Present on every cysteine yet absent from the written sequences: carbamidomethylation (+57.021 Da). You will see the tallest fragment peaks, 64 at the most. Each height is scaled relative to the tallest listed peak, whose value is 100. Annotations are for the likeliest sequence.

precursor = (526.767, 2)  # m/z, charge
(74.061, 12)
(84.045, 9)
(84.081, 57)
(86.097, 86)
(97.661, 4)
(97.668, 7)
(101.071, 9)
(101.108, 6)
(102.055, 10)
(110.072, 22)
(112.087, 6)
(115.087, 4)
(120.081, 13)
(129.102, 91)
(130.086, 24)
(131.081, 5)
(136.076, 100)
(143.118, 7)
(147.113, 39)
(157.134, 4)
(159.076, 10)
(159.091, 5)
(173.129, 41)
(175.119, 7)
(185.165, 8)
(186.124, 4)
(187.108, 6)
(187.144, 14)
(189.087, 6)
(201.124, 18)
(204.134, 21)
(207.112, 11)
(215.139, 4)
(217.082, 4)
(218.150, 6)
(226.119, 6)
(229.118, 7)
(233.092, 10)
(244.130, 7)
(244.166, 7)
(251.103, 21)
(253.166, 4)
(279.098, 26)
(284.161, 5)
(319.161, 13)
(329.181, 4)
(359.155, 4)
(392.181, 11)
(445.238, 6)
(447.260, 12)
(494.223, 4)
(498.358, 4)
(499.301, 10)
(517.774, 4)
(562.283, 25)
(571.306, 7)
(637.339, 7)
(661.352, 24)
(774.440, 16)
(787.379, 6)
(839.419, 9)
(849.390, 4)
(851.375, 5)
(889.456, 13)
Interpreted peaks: y1 +K (147.11); y2 +G (204.13); y3 +D (319.16); y4 +K (447.26); y5 +D (562.28); y6 +V (661.35); y7 +L (774.44); y8 +D (889.46); y8²⁺ (445.24); b2 +YD (279.10); b3 +L (392.18); y1-H2O (129.10); y1-NH3 (130.09); y2-H2O (186.12); y2-NH3 (187.11); a2 (251.10); int(DL-CO) (201.12); int(DL) (229.12); int(DK) (244.13); int(DKD) (359.16); Imm-K-NH3 (84.08); Imm-L/I (86.10); Imm-K (101.11); Imm-Y (136.08)
Peptide matches:
1) YDLVDKDGK (0.99)
PTMs: none
Observed mass: 1051.519 Da
Order not shown by the fragments: none

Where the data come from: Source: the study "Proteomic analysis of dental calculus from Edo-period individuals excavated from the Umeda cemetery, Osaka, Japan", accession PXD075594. Palaeoproteomic analysis of dental calculus from premodern commoners buried in an urban cemetery, used to identify dietary proteins and assess the accessibility of food items. Calculus from each individual was extracted separately, and EDTA and pellet fractions were analysed by LC-MS/MS alongside bone collagen stable isotope analysis. Experimental condition: organism: Homo sapiens; material: dental calculus (archaeological). The enzyme used for digestion was trypsin. Instrument = Q Exactive Plus; fragmentation = HCD.